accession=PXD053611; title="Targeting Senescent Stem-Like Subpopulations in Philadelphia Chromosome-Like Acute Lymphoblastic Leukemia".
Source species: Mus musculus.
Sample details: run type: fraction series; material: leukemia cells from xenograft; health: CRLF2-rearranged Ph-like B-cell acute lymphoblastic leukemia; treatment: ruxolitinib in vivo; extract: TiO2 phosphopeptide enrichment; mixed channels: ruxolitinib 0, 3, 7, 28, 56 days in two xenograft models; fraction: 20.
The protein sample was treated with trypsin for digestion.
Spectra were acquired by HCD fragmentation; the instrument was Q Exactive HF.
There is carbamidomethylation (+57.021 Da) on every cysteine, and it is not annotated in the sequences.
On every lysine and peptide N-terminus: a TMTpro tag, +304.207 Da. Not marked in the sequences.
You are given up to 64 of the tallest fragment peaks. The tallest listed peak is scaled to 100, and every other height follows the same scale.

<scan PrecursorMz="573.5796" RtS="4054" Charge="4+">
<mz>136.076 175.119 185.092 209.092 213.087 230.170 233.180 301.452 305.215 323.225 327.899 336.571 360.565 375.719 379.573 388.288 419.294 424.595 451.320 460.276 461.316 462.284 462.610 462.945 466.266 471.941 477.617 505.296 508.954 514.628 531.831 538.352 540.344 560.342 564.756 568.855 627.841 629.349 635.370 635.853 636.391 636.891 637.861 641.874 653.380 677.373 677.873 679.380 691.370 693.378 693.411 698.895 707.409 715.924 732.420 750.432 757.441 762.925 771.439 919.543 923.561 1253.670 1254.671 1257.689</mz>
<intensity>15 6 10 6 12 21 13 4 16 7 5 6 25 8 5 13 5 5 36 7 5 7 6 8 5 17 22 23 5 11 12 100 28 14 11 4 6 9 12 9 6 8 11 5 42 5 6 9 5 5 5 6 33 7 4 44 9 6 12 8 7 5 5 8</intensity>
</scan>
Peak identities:
m/z 451.32: y1 +K
m/z 538.35: y2 +S
m/z 653.38: y3 +D
m/z 750.43: y4 +P
m/z 375.72: y4++
m/z 461.32: b1 +R
m/z 540.34: b4++ +KAD
m/z 360.57: b4+++
m/z 568.86: b5++ +G
m/z 379.57: b5+++
m/z 707.41: b7++ +YN
m/z 471.94: b7+++
m/z 771.44: b8++ +Q
m/z 514.63: b8+++
m/z 635.37: y3-H2O
m/z 732.42: y4-H2O
m/z 531.83: b4-NH3++
m/z 560.34: b5-NH3++
m/z 641.87: b6-NH3++
m/z 698.90: b7-NH3++
m/z 762.93: b8-NH3++
m/z 185.09: internal-PD-CO
m/z 213.09: internal-PD
m/z 136.08: imm(Y)
m/z 305.22: tag ion
Possible peptides:
* RKADGYNQPDSK | 99%
Chemical formula: C81[13C]21H166N22[15N]6O30
Theoretical neutral mass: 2290.2851 Da
Error: +1.8 ppm
Share of listed intensity explained: 60%
Bonds covered: 8 of 11
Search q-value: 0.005
Taxon: Mus musculus
Stretches of unproven order: K2-D4, Y6-N7